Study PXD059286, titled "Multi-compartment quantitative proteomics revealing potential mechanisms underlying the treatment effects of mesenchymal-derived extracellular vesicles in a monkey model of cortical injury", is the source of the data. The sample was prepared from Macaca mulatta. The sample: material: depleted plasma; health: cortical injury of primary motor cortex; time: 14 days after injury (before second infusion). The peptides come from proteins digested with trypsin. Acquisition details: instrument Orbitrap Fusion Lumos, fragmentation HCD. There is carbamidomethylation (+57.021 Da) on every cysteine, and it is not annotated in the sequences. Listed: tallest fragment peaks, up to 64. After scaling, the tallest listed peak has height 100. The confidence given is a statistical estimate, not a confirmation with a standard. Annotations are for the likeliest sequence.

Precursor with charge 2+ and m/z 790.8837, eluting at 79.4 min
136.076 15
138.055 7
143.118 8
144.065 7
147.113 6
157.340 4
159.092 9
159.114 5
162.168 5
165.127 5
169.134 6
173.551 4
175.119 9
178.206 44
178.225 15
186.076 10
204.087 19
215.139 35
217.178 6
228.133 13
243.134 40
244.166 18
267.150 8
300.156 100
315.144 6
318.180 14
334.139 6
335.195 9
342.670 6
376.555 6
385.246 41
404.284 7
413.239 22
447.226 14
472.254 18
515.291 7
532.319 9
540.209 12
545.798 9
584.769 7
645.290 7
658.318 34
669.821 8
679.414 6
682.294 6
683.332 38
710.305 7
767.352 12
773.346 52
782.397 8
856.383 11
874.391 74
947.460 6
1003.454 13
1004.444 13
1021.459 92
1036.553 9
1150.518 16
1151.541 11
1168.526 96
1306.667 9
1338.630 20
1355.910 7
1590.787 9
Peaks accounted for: 300.16 -> b3+, 1168.53 -> y10+, 1021.46 -> y9+, 874.39 -> y8+, 773.35 -> y7+, 385.25 -> a4+, 243.13 -> b2+, 215.14 -> a2+, 658.32 -> y6+, 413.24 -> b4+, 1338.63 -> y12+, 472.25 -> y4+, 1150.52 -> y10-H2O+, 318.18 -> int(GLF), 447.23 -> int(EGLF), 1003.45 -> y9-H2O+, 856.38 -> y8-H2O+, 335.20 -> y3+, 669.82 -> y12++, 584.77 -> y10++, 147.11 -> y1+
Peptide: LEGLFFTN[Deamidated]GEHTSK
Confidence in the match: secure
Not ruled out: none found
Modified residues: deamidation on N8
Molecular formula: C71H105N17O24
Calculated monoisotopic mass: 1579.7518 Da
Precursor error: +0.6 ppm
Explained intensity: 63%
Cleavages seen: 10 of 13
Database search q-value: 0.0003
Measured neutral mass: 1579.753 Da